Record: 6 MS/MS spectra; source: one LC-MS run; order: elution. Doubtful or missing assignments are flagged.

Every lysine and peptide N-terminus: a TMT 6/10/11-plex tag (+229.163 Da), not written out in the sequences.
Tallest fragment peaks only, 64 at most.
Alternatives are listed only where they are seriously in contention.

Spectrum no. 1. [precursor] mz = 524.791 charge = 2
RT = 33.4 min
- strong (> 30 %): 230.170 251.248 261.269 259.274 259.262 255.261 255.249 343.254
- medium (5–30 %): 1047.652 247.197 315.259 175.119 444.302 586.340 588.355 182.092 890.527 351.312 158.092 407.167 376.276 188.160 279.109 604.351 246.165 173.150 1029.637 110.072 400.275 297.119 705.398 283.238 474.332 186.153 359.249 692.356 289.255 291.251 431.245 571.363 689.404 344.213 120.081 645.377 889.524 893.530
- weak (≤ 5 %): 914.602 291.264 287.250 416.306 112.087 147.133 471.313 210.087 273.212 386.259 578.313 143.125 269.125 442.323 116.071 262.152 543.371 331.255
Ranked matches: no confident match

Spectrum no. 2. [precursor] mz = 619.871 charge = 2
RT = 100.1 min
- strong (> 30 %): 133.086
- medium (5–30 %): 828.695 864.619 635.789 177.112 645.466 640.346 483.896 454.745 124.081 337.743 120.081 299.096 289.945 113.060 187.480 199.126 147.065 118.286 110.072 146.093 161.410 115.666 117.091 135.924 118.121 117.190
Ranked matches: unknown

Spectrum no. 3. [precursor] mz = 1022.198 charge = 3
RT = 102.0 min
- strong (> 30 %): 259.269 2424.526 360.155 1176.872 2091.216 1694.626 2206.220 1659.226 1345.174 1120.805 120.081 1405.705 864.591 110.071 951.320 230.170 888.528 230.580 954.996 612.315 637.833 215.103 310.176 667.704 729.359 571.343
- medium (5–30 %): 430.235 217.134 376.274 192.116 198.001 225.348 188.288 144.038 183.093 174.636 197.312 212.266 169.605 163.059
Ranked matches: not identified

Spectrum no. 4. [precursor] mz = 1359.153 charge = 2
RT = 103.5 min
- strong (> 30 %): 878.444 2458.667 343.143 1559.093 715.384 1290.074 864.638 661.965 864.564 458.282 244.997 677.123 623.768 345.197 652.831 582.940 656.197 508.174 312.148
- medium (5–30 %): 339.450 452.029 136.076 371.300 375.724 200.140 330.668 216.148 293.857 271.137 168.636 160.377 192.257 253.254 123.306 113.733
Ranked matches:
1) DIEQYYSTQIDEMPMNIGDLI (0.60)
2) another sequence or form (0.40)
Identified fragments:
mz,ion
136.076,immonium Y
343.143,int. PMN
345.197,b1
458.282,b2
715.384,b4
878.444,b5

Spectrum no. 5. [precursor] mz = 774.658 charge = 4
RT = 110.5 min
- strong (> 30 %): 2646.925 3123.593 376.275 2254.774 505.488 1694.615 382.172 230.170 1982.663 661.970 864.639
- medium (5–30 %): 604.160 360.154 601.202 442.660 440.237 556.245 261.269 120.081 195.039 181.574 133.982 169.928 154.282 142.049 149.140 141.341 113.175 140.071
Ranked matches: unassigned

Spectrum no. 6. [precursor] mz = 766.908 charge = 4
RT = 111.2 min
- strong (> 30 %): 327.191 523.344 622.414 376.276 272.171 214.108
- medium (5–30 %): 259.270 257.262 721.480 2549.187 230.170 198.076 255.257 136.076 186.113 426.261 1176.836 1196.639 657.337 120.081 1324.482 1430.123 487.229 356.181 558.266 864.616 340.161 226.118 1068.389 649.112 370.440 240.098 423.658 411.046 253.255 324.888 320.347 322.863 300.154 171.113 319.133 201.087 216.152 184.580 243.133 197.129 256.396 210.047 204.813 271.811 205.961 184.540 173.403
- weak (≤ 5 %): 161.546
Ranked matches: no peptide assigned

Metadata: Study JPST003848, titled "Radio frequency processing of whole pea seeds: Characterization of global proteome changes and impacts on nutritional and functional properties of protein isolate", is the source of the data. Sampled organism(s): Lathyrus oleraceus subsp. oleraceus. Recorded for this sample: material: seed protein isolate. Protein digestion was performed with trypsin. Instrument | Q Exactive.